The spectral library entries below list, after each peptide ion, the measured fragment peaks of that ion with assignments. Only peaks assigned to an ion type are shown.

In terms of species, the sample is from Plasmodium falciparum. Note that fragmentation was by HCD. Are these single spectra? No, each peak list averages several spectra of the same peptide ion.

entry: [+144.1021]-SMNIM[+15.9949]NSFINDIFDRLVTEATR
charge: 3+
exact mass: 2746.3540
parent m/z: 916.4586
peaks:
145.108 ... 125 <cleaved tag>
175.119 ... 203 <y(1)>
204.146 ... 57 <a(1)>
232.141 ... 169 <b(1)>
347.204 ... 147 <y(3)>
363.183 ... 83 <b(2)>
449.230 ... 47 <a(3)>
473.278 ... 393 <y(8)^2>
477.225 ... 442 <b(3)>
562.316 ... 146 <a(4)>
577.298 ... 56 <y(5)>
590.309 ... 230 <b(4)>
660.867 ... 447 <y(11)^2>
673.344 ... 52 <b(5)-CH4SO>
775.404 ... 69 <y(13)^2>
789.448 ... 71 <y(7)>
831.945 ... 59 <y(14)^2>
895.127 ... 1000 <precursor-CH4SO^3>
905.477 ... 61 <y(15)^2>
910.455 ... 51 <precursor-H2O^3>
928.515 ... 46 <y(8)-NH3>
945.553 ... 86 <y(8)>
949.003 ... 92 <y(16)^2>
1006.016 ... 171 <y(17)^2>
1043.551 ... 65 <y(9)-NH3>
1047.538 ... 405 <y(18)-CH4SO^2>
1079.537 ... 126 <y(18)^2>
1136.573 ... 72 <b(18)^2>
1190.619 ... 57 <y(10)-NH3>
P(correct): 99%

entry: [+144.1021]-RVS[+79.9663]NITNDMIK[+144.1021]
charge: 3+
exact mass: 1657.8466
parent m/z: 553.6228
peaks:
291.213 ... 1000 <y(1)>
292.174 ... 521 <b(4)-H3PO4^2>
341.160 ... 114 <b(4)^2>
348.714 ... 141 <b(5)-H3PO4^2>
397.702 ... 294 <b(5)^2>
399.238 ... 231 <b(6)-H3PO4^2>
404.297 ... 909 <y(2)>
439.221 ... 656 <b(6)-H2O^2>
456.262 ... 221 <b(7)-H3PO4^2>
505.251 ... 176 <b(7)^2>
505.762 ... 140 <b(7)^2 isotope>
513.774 ... 456 <b(8)-H3PO4^2>
535.336 ... 771 <y(3)>
562.762 ... 486 <b(8)^2>
650.360 ... 471 <y(4)>
764.402 ... 726 <y(5)>
848.424 ... 114 <y(6)-NH3>
865.451 ... 434 <y(6)>
1124.515 ... 174 <b(8)>
P(correct): 99%

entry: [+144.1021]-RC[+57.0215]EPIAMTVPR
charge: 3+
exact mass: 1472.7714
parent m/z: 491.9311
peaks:
175.118 ... 215 <y(1)>
231.124 ... 221 <b(2)^2>
295.644 ... 172 <b(3)^2>
344.171 ... 1000 <b(4)^2>
433.245 ... 143 <a(2)>
444.214 ... 137 <b(2)-NH3>
472.286 ... 509 <y(4)>
573.257 ... 179 <b(3)-NH3>
590.281 ... 404 <b(3)>
603.328 ... 549 <y(5)>
656.348 ... 109 <y(6)-H2O>
674.362 ... 730 <y(6)>
P(correct): 99%

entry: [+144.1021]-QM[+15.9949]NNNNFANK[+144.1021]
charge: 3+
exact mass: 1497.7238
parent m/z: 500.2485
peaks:
145.109 ... 248 <cleaved tag>
229.094 ... 66 <internal NN>
245.174 ... 42 <a(1)>
273.169 ... 165 <b(1)>
291.217 ... 764 <y(1)>
388.234 ... 277 <y(2)-NH3>
405.260 ... 1000 <y(2)>
420.206 ... 188 <b(2)>
459.270 ... 74 <y(3)-NH3>
470.251 ... 61 <b(3)-CH4SO>
476.298 ... 993 <y(3)>
534.249 ... 182 <b(3)>
584.294 ... 82 <b(4)-CH4SO>
623.367 ... 243 <y(4)>
631.264 ... 36 <b(4)-NH3>
648.294 ... 191 <b(4)>
698.337 ... 77 <b(5)-CH4SO>
720.386 ... 44 <y(5)-NH3>
737.411 ... 48 <y(5)>
745.306 ... 42 <b(5)-NH3>
762.338 ... 157 <b(5)>
812.382 ... 93 <b(6)-CH4SO>
859.353 ... 107 <b(6)-NH3>
876.381 ... 176 <b(6)>
P(correct): 99%

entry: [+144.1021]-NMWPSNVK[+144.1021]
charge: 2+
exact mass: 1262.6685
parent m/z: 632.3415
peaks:
145.109 ... 204 <cleaved tag>
259.152 ... 141 <b(1)>
273.204 ... 36 <y(1)-H2O>
274.187 ... 140 <y(1)-NH3>
291.215 ... 531 <y(1)>
299.135 ... 30 <internal PSN>
390.193 ... 101 <b(2)>
390.283 ... 140 <y(2)>
487.302 ... 28 <y(3)-NH3>
504.327 ... 80 <y(3)>
548.277 ... 294 <a(3)>
574.335 ... 34 <y(4)-NH3>
576.271 ... 156 <b(3)>
591.358 ... 131 <y(4)>
623.338 ... 92 <precursor-H2O^2>
670.402 ... 48 <y(5)-H2O>
688.411 ... 1000 <y(5)>
874.491 ... 108 <y(6)>
1005.537 ... 34 <y(7)>
P(correct): 99%